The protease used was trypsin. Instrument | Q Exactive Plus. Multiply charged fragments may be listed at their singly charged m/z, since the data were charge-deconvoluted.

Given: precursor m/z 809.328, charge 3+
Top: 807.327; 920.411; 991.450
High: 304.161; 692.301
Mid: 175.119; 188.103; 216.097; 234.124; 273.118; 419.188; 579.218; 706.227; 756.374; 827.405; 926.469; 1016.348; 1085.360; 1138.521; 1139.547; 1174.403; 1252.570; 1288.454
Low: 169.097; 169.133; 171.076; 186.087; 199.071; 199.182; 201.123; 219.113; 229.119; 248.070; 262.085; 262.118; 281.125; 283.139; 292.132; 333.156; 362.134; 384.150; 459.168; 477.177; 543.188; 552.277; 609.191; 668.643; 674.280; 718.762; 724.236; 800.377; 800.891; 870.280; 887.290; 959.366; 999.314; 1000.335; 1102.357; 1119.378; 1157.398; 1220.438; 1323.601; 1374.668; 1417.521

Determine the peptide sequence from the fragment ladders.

The precursor appears at m/z 809.328 with charge 3+; its neutral mass is 2424.962 Da.

y series, read from the C-terminus, starting from water plus a proton (19.018):
y1 175.119: +156.101 = R
y2 304.161: +129.042 = E
y3 419.188: +115.027 = D
y4 579.218: +160.030 = C(+57.02)
y5 692.301: +113.083 = L/I
y6 807.327: +115.026 = D
y7 920.411: +113.084 = L/I
y8 991.450: +71.039 = A
y9 1138.521: +147.071 = F
y10 1252.570: +114.049 = N
y11 1323.601: +71.031 = A
The gap from the last y ion to the whole peptide (MH+) is 1102.37, which corresponds to a gap of unknown composition

b-ion ladder, read starting at the N-terminus, from a single proton (1.007):
b2 216.097: +215.090 = tentatively N + T, or Q + S, order unknown
b4 477.177: +261.080 = tentatively C(+57.02) + T, or M(+15.99) + N, order unknown
b6 724.236: +247.059 = tentatively C(+57.02) + S, order unknown
b8 1016.348: +292.112 = tentatively E + Y, order unknown
b10 1174.403: +158.055 = tentatively A + S, or G + T, order unknown
b11 1288.454: +114.051 = N

Joining the ladders at b 1016.348 and y 1323.601: 87.03 = S

Together the steps give [215.090 Da][261.080 Da][247.059 Da][292.112 Da]SANFALDLC(+57.02)DER, with each open stretch written as its mass. I and L are not distinguished.

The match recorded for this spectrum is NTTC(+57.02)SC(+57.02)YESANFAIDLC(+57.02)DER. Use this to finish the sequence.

NT weighs 215.091, for the gap of 215.090.
TC(+57.02) weighs 261.078, for the gap of 261.080.
SC(+57.02) weighs 247.063, for the gap of 247.059.
YE weighs 292.106, for the gap of 292.112.
Total: 2424.962 Da calculated, 2424.962 Da from the precursor.

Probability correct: 99%
Fragment matches:
175.119,y1
304.161,y2
419.188,y3
579.218,y4
692.301,y5
807.327,y6
920.411,y7
991.450,y8
1138.521,y9
1252.570,y10
1323.601,y11
216.097,b2
477.177,b4
724.236,b6
1016.348,b8
1174.403,b10
1288.454,b11
199.071,b2-NH3
459.168,b4-H2O
706.227,b6-H2O
870.280,b7-NH3
999.314,b8-NH3
1085.360,b9-H2O
1417.521,b12-H2O
188.103,a2
186.087,AN internal
201.123,ID-CO internal
219.113,FA internal
229.119,ID internal
234.124,NF-CO internal
248.070,C(+57.02)S internal
262.085,TC(+57.02) internal
262.118,NF internal
273.118,SAN internal
333.156,ANF internal